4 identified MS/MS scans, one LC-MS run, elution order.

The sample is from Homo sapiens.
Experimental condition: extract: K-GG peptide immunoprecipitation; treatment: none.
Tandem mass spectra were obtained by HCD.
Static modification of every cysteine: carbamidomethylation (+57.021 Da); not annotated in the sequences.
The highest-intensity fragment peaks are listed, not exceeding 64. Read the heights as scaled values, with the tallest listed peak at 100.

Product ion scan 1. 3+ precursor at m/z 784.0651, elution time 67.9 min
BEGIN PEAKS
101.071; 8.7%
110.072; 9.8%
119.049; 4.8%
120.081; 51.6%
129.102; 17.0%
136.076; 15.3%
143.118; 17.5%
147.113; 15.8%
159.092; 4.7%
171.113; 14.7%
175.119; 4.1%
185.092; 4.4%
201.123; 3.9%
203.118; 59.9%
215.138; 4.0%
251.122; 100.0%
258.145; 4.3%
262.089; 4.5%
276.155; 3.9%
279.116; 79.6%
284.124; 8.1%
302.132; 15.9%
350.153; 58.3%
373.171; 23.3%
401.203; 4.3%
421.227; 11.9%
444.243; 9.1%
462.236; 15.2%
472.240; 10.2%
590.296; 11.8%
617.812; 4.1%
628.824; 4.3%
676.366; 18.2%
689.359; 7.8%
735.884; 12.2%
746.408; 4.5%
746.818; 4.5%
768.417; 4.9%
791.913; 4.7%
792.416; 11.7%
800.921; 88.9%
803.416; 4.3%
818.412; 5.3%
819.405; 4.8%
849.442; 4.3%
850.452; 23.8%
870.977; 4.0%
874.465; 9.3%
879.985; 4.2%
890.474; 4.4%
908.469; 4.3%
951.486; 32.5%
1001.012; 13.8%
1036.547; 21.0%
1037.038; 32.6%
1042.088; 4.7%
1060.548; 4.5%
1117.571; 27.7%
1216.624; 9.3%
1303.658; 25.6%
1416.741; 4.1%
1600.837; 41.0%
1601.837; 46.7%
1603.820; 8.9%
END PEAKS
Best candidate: FMAVSDVPSLSVGKEVQ[+0.9840]WEKL
Match probability: 0.90
Elemental formula: C107H168N24O33S
Monoisotopic mass: 2349.1926 Da
Error: -8.1 ppm
Backbone bonds with an ion: 11 of 20
Protein's organism: Homo sapiens
Explained peaks: 120.08 immonium F | 159.09 immonium W | 251.12 a2 | 279.12 b2 | 302.13 int. VSD | 350.15 b3 | 791.91 y14-H2O^2 | 792.42 y14-NH3^2 | 800.92 y14^2 | 803.42 y6 | 850.45 y15^2 | 951.49 y17^2 | 1001.01 y18^2 | 1036.55 y19^2 | 1060.55 y8 | 1117.57 y9 | 1216.62 y10 | 1303.66 y11 | 1416.74 y12 | 1600.84 y14 | 1601.84 y14 13C

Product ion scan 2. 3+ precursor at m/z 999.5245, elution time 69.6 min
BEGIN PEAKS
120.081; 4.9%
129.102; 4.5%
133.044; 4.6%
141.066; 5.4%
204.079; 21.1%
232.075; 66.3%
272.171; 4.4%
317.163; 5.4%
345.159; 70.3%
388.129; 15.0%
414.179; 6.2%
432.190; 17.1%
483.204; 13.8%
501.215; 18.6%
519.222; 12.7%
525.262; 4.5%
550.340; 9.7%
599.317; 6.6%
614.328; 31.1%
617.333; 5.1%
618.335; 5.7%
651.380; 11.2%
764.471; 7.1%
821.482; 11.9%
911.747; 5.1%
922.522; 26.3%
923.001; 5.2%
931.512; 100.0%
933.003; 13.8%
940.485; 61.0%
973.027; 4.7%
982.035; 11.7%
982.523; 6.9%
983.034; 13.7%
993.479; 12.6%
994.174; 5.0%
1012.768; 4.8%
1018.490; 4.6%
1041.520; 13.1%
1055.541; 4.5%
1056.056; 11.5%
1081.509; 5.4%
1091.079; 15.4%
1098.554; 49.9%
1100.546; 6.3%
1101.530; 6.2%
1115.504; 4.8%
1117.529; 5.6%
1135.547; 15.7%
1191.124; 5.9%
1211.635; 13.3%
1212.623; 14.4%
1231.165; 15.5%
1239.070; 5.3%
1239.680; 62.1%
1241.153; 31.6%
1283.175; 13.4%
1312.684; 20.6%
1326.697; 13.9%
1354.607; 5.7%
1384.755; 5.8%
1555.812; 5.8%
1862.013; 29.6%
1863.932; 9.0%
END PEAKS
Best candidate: CALSSPSLAFTPPIKTLGTPTQ[+0.9840]PGSTPRI
Match probability: 0.90
Elemental formula: C133H218N34O42S
Monoisotopic mass: 2995.5689 Da
Error: -5.7 ppm
Backbone bonds with an ion: 8 of 28
Protein's organism: Homo sapiens
Explained peaks: 120.08 immonium F | 133.04 a1 | 204.08 a2 | 232.08 b2 | 317.16 a3 | 345.16 b3 | 414.18 b4-H2O | 432.19 b4 | 501.22 b5-H2O | 519.22 b5 | 922.52 y18-H2O^2 | 923.00 y18-NH3^2 | 931.51 y18^2 | 940.49 y9-NH3 | 973.03 y19-H2O^2 | 982.04 y19^2 | 1091.08 y21^2 | 1117.53 b11-H2O | 1135.55 b11 | 1212.62 y12 | 1231.17 y24-NH3^2 | 1239.68 y24^2 | 1283.18 y25^2 | 1326.70 y26^2 | 1862.01 y18

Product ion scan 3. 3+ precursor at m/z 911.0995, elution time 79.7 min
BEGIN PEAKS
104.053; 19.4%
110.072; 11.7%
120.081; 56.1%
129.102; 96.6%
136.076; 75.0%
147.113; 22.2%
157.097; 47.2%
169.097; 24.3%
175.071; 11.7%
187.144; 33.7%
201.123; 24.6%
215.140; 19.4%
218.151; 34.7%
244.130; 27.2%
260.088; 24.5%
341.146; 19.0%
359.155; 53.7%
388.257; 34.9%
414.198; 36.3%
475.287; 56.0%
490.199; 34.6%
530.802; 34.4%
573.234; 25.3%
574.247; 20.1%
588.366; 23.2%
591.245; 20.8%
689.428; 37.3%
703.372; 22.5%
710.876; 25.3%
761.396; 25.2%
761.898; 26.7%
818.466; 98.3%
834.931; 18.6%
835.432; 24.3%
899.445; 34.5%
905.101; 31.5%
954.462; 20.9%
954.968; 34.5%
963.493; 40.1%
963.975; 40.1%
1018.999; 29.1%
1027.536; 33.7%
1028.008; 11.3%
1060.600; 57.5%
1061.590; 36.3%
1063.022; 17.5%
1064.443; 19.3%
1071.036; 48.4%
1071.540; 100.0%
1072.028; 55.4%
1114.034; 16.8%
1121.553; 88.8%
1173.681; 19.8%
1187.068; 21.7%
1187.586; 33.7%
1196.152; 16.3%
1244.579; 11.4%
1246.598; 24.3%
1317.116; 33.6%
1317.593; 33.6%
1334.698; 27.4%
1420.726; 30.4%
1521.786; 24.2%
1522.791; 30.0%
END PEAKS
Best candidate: VGSDMTSQQEFTSCLKETLSGLAKN
Match probability: 0.99
Elemental formula: C113H187N31O43S2
Monoisotopic mass: 2730.2840 Da
Error: -2.7 ppm
Backbone bonds with an ion: 12 of 24
Protein's organism: Homo sapiens
Explained peaks: 104.05 immonium M | 120.08 immonium F | 129.10 a2 | 157.10 b2 | 187.14 int. TL-CO | 201.12 int. LS | 215.14 int. TL | 244.13 b3 | 260.09 int. GSD | 341.15 b4-H2O | 359.16 b4 | 490.20 b5 | 530.80 y10^2 | 573.23 b6-H2O | 591.25 b6 | 710.88 y13^2 | 761.40 y14^2 | 761.90 y14^2 13C | 834.93 y15^2 | 835.43 y15^2 13C | 899.45 y16^2 | 905.10 parent-H2O^3 | 954.46 y17-H2O^2 | 954.97 y17-NH3^2 | 963.49 y17^2 | 1019.00 y18-NH3^2 | 1060.60 y10 | 1071.04 y19^2 | 1071.54 y19^2 13C | 1121.55 y20^2 | 1173.68 y11 | 1187.07 y21^2 | 1244.58 y22^2 | 1420.73 y13 | 1521.79 y14 | 1522.79 y14 13C

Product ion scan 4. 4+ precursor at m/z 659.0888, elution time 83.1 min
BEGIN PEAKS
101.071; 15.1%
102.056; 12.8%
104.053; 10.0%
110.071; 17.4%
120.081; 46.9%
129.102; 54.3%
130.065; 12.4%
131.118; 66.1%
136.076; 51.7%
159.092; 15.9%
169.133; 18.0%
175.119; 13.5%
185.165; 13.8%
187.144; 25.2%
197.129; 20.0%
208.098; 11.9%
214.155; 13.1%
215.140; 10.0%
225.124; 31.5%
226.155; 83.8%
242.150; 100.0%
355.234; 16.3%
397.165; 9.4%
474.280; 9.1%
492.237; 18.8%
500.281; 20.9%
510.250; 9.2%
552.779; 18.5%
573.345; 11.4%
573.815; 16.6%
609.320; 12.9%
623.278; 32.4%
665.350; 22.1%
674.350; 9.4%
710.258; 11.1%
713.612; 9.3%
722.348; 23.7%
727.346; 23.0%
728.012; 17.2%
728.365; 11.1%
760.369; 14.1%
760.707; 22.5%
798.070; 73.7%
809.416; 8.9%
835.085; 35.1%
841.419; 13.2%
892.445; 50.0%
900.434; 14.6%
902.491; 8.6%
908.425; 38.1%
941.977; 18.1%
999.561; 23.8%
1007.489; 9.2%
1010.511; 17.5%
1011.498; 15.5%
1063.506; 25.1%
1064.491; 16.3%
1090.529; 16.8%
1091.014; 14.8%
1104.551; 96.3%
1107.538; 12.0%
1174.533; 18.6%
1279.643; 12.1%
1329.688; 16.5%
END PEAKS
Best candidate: LQLVCHVSGFYPKPVWVMWMR
Match probability: 0.99
Elemental formula: C125H185N31O26S3
Monoisotopic mass: 2632.3269 Da
Error: -0.3 ppm
Backbone bonds with an ion: 14 of 20
Explained peaks: 101.07 immonium Q | 104.05 immonium M | 110.07 immonium H | 120.08 immonium F | 136.08 immonium Y | 159.09 immonium W | 169.13 int. PV-CO | 175.12 y1 | 197.13 int. PV | 214.16 a2 | 225.12 b2-NH3 | 226.16 int. PK | 242.15 b2 | 355.23 b3 | 397.17 int. VCH | 492.24 y3 | 510.25 int. LVCH | 552.78 y8^2 | 623.28 y4 | 665.35 y10^2 | 722.35 y5 | 727.35 y17^3 | 760.37 y18^3 | 760.71 y18^3 13C | 798.07 y19^3 | 892.45 y14^2 | 908.43 y6 | 941.98 y15^2 | 1007.49 y7 | 1010.51 y16^2 | 1090.53 y17^2 | 1104.55 y8 | 1329.69 y10